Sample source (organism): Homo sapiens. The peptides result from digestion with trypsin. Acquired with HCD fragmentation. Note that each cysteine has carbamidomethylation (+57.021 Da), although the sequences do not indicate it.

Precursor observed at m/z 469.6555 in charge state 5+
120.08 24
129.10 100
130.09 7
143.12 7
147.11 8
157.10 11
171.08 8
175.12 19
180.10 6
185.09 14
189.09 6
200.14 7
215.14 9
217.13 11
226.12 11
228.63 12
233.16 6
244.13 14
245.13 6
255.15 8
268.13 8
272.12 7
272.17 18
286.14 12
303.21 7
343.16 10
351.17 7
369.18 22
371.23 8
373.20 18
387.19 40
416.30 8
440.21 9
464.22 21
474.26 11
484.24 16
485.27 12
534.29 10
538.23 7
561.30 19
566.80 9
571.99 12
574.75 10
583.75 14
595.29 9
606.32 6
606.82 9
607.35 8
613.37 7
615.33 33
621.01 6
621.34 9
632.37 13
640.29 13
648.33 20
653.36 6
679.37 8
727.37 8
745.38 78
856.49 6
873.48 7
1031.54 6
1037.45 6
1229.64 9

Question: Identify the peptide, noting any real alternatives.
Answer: {"PSTTPFIDKKPTSAKPSSTTPR": "99%"}

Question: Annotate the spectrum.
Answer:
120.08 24 imm F
129.10 100 n/a
130.09 7 n/a
143.12 7 n/a
147.11 8 n/a
157.10 11 a2+
171.08 8 internal ST-H2O
175.12 19 y1+
180.10 6 n/a
185.09 14 b2+
189.09 6 internal ST
200.14 7 internal AK
215.14 9 n/a
217.13 11 internal PF-CO
226.12 11 n/a
228.63 12 n/a
233.16 6 n/a
244.13 14 internal DK
245.13 6 internal PF
255.15 8 y2-NH3+
268.13 8 b3-H2O+
272.12 7 internal PSS
272.17 18 y2+
286.14 12 b3+
303.21 7 n/a
343.16 10 n/a
351.17 7 n/a
369.18 22 b4-H2O+
371.23 8 n/a
373.20 18 y7++
387.19 40 b4+
416.30 8 n/a
440.21 9 n/a
464.22 21 n/a
474.26 11 y4+
484.24 16 b5+
485.27 12 internal PTSAK
534.29 10 y15+++
538.23 7 n/a
561.30 19 y5+
566.80 9 y11++
571.99 12 y16+++
574.75 10 n/a
583.75 14 n/a
595.29 9 n/a
606.32 6 y12-H2O++
606.82 9 y12-H2O++ iso1
607.35 8 n/a
613.37 7 n/a
615.33 33 y12++
621.01 6 y17+++
621.34 9 y17+++ iso1
632.37 13 n/a
640.29 13 n/a
648.33 20 y6+
653.36 6 y18+++
679.37 8 y13++
727.37 8 y7-H2O+
745.38 78 y7+
856.49 6 n/a
873.48 7 y8+
1031.54 6 y10+
1037.45 6 n/a
1229.64 9 y12+